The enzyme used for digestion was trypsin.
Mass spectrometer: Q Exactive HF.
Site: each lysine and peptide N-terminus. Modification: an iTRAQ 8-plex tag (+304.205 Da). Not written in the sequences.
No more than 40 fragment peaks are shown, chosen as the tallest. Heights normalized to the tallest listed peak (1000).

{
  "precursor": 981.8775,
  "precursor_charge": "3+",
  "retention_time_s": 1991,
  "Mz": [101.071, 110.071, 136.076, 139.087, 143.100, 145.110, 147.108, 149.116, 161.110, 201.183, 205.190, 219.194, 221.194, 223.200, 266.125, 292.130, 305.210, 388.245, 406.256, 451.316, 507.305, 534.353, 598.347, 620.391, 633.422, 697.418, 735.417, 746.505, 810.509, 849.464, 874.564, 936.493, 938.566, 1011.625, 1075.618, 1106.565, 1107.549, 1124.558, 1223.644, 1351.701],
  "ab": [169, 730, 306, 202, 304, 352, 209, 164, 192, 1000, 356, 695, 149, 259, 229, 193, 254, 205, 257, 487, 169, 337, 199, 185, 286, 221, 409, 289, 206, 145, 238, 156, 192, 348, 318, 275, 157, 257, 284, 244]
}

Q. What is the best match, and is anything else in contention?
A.
1. TTLDNSSTVQYAGLIHQLVM[Oxidation]K (prob. 99%)

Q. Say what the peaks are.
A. 101.071: imm. Q, 110.071: imm. H, 136.076: imm. Y, 266.125: int(HQ), 292.130: int(QY), 305.210: intact tag, 406.256: b1, 451.316: y1, 507.305: b2, 534.353: y2-CH4SO, 598.347: y2, 620.391: b3, 633.422: y3-CH4SO, 697.418: y3, 735.417: b4, 746.505: y4-CH4SO, 810.509: y4, 849.464: b5, 874.564: y5-CH4SO, 936.493: b6, 938.566: y5, 1011.625: y6-CH4SO, 1075.618: y6, 1106.565: b8-H2O, 1107.549: b8-NH3, 1124.558: b8, 1223.644: b9, 1351.701: b10